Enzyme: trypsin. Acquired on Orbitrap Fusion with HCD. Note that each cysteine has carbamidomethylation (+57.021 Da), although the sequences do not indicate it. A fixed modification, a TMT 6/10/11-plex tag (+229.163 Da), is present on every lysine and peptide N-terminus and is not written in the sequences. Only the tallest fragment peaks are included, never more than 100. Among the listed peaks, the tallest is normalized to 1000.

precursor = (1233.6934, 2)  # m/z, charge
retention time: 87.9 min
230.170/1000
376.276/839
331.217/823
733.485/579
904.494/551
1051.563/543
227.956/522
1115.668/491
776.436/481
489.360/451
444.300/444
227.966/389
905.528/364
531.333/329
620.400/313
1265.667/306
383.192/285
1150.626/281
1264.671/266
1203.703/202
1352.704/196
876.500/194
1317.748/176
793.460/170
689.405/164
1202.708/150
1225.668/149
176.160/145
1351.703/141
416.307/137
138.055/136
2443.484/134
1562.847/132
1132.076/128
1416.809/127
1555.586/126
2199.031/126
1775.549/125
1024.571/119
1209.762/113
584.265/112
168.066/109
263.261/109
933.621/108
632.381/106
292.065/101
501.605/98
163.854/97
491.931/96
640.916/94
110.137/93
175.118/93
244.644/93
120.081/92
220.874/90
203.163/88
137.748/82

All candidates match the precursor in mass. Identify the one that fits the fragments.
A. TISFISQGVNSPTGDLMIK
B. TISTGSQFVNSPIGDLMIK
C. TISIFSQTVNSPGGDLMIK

Answer B: TISTGSQFVNSPIGDLMIK. The number of matched b and y ions is 8 for A, 18 for B and 8 for C.

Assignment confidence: 99%
Fragment annotation: 120.081 [Imm-F]; 230.170 [cleaved tag]; 331.217 [b1]; 376.276 [y1]; 383.192 [internal PIGD]; 416.307 [a2]; 444.300 [b2]; 489.360 [y2]; 531.333 [b3]; 620.400 [y3]; 632.381 [b4]; 689.405 [b5]; 733.485 [y4]; 776.436 [b6]; 876.500 [a7]; 904.494 [b7]; 905.528 [y6]; 1051.563 [b8]; 1115.668 [y8]; 1150.626 [b9]; 1202.708 [y9]; 1203.703 [y9 isotope]; 1264.671 [b10]; 1265.667 [b10 isotope]; 1351.703 [b11]; 1352.704 [b11 isotope]